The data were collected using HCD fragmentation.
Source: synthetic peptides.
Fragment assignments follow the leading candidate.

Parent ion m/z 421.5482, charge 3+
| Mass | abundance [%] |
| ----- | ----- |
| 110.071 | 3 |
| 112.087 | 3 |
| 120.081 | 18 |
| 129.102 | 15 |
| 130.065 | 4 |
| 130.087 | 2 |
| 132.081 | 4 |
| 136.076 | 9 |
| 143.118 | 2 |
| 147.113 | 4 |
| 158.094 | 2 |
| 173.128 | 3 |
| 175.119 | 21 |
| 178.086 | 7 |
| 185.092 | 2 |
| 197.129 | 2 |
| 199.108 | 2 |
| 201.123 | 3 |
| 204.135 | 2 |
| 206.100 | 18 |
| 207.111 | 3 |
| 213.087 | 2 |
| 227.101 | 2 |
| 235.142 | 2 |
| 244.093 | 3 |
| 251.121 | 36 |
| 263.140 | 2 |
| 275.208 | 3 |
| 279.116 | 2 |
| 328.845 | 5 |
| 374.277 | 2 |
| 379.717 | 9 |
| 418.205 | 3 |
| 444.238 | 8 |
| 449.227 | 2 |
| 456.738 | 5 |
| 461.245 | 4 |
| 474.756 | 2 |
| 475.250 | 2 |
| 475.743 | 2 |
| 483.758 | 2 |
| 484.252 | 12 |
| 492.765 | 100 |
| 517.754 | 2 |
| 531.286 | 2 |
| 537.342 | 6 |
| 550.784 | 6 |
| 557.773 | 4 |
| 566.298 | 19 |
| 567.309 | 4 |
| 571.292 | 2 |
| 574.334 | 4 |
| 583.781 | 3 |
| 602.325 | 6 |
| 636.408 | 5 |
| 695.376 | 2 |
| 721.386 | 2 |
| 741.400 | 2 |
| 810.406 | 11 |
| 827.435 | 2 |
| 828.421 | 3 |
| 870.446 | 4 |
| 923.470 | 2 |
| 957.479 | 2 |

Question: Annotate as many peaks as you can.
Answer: 112.087 is imm(R-NH3); 120.081 is imm(F); 158.094 is y1-NH3; 175.119 is y1; 199.108 is internal PE-CO; 227.101 is internal PE; 244.093 is internal QD; 251.121 is a2; 279.116 is b2; 328.845 is y8^3; 379.717 is y6^2; 418.205 is y3; 444.238 is y7^2; 483.758 is y8-H2O^2; 484.252 is y8-NH3^2; 492.765 is y8^2; 531.286 is y4; 566.298 is y9^2; 602.325 is y5; 741.400 is y6-NH3; 870.446 is y7-NH3

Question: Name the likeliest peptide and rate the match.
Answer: MFPERALQDR
Certainty: 0.99